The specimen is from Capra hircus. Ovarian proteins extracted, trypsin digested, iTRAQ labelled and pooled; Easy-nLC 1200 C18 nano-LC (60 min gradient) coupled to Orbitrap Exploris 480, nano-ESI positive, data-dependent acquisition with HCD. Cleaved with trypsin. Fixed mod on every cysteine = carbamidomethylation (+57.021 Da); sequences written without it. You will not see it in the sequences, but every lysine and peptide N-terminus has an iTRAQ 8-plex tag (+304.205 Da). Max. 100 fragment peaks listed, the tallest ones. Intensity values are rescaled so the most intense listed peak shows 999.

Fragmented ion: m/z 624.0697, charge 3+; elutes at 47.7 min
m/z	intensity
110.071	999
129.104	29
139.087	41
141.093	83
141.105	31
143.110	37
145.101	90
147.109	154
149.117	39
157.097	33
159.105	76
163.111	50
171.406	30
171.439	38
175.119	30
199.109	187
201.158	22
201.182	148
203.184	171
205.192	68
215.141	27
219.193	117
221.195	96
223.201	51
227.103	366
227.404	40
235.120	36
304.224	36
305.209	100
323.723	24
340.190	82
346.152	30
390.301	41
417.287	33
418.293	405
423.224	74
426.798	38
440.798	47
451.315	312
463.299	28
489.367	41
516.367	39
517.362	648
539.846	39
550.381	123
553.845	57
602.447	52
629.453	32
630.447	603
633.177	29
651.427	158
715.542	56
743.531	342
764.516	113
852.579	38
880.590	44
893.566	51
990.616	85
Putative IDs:
#1 LVILHPEITVK (99%)
PTMs: only the fixed ones; Chemical formula: C74[13C]14H152N20[15N]2O21; Mass error: -2.1 ppm; Matched intensity: 70%; Cleavages seen: 10 of 10; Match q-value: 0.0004; Taxon: Capra hircus; Order not shown by the fragments: none
Interpreted peaks:
110.071,imm(H)
199.109,int. PE-CO
227.103,int. PE
235.120,int. HP
305.209,whole tag
390.301,a(1)
418.293,b(1)
440.798,b(5)^2
451.315,y(1)
463.299,int. VILH
489.367,a(2)
517.362,b(2)
550.381,y(2)
553.845,b(7)^2
602.447,a(3)
630.447,b(3)
651.427,y(3)
743.531,b(4)
764.516,y(4)
880.590,b(5)
893.566,y(5)
990.616,y(6)